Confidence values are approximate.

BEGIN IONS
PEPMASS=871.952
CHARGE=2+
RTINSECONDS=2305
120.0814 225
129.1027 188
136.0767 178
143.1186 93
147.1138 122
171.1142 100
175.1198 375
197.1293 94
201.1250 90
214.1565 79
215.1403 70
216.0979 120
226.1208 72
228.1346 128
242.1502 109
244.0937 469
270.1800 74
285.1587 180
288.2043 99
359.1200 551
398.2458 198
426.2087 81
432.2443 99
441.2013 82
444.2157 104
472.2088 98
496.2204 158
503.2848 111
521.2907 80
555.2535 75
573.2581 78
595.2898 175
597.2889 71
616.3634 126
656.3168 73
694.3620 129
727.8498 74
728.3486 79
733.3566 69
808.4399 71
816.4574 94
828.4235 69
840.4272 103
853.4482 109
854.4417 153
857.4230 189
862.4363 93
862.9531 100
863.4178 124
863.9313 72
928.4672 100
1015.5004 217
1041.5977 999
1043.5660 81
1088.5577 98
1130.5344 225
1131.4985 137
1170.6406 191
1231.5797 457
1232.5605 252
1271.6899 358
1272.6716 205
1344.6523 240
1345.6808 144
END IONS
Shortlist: {"NEDITEPQSILAAAE(me)K": "85%"}
Modifications: methylation on E15
Theoretical neutral mass: 1741.8734 Da
Matched intensity: 36%
Bonds covered: 9 of 15
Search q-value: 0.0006
Protein match: Glutathione S-transferase kappa 1 (GSTK1, Q9Y2Q3)
Residues: 129-144
Organism: Homo sapiens
Fragment annotation: y1+ at 147.1138 | y4+ at 432.2443 | y5+ at 503.2848 | y6+ at 616.3634 | y10+ at 1041.5977 | y11+ at 1170.6406 | y12+ at 1271.6899 | b2+ at 244.0937 | b3+ at 359.1200 | b4+ at 472.2088 | b5+ at 573.2581 | y1-H2O+ at 129.1027 | a2+ at 216.0979 | prec-H2O++ at 862.9531 | prec-NH3++ at 863.4178

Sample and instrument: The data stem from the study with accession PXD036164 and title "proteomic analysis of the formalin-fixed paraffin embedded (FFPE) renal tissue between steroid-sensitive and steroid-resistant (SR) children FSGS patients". The material is from Homo sapiens. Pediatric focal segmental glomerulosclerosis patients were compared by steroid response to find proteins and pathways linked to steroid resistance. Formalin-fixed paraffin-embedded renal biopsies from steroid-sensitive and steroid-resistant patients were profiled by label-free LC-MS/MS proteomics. Conditions of this sample: material: kidney biopsy, formalin-fixed paraffin-embedded; clinical group: focal segmental glomerulosclerosis (children). Enzyme: trypsin. The instrument in this experiment was Q Exactive HF; ions were fragmented by HCD.